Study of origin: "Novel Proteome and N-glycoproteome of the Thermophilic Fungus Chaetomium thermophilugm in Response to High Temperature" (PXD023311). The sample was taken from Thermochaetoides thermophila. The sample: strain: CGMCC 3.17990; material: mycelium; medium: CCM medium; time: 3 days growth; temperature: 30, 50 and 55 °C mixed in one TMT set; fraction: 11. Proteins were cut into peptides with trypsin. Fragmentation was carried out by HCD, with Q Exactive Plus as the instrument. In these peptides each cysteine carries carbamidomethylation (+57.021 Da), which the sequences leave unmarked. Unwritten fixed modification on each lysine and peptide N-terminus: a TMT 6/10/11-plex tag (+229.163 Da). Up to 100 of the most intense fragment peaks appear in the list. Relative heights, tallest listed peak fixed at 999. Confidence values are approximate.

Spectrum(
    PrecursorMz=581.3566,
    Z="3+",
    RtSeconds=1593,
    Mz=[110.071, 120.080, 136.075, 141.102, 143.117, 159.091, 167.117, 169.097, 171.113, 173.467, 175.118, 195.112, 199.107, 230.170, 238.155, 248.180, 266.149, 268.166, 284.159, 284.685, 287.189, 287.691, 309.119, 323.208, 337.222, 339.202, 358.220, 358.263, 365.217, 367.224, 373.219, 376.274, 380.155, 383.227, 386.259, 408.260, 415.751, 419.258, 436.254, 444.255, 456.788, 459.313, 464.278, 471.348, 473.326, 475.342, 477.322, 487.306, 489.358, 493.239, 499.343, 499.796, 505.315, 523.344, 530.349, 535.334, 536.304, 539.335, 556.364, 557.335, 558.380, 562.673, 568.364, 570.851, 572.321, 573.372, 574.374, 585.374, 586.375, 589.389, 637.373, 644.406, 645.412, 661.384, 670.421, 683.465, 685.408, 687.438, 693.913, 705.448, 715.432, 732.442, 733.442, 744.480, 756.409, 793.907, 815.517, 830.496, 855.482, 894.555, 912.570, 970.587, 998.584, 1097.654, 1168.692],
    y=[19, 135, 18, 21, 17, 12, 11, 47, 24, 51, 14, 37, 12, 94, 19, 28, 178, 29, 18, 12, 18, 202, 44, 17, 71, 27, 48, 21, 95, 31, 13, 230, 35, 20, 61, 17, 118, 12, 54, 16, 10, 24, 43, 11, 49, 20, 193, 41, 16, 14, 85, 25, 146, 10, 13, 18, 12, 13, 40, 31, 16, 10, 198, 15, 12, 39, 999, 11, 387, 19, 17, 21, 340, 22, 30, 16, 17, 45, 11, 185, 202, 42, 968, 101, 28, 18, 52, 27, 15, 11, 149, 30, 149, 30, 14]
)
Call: GVLSFPPAVAPTK, probability 99%
Theoretical neutral mass: 1741.0544 Da
Precursor error: -3.7 ppm
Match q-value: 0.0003
From protein: glycine--tRNA ligase (CTHT_0023340, G0S4S3)
Order not fixed by the main ion series: none
Ions assigned:
* 120.080 = imm(F)
* 141.102 = int PA-CO
* 143.117 = int AV-CO
* 167.117 = int PP-CO
* 169.097 = int PA
* 171.113 = int AV
* 195.112 = int PP
* 199.107 = int PT
* 230.170 = whole tag
* 266.149 = int PPA
* 268.166 = int PAV
* 287.189 = b1
* 287.691 = y3++
* 323.208 = y4++
* 339.202 = int PAVA
* 358.263 = a2
* 365.217 = int PPAV
* 376.274 = y1
* 386.259 = b2
* 408.260 = y6++
* 436.254 = int PPAVA
* 456.788 = y7++
* 459.313 = y2-H2O
* 471.348 = a3
* 477.322 = y2
* 499.343 = b3
* 505.315 = y8++
* 556.364 = y3-H2O
* 558.380 = a4
* 568.364 = b4-H2O
* 574.374 = y3
* 586.375 = b4
* 645.412 = y4
* 705.448 = a5
* 715.432 = b5-H2O
* 733.442 = b5
* 744.480 = y5
* 815.517 = y6
* 830.496 = b6
* 894.555 = y7-H2O
* 912.570 = y7
* 970.587 = a8
* 998.584 = b8
* 1097.654 = b9
* 1168.692 = b10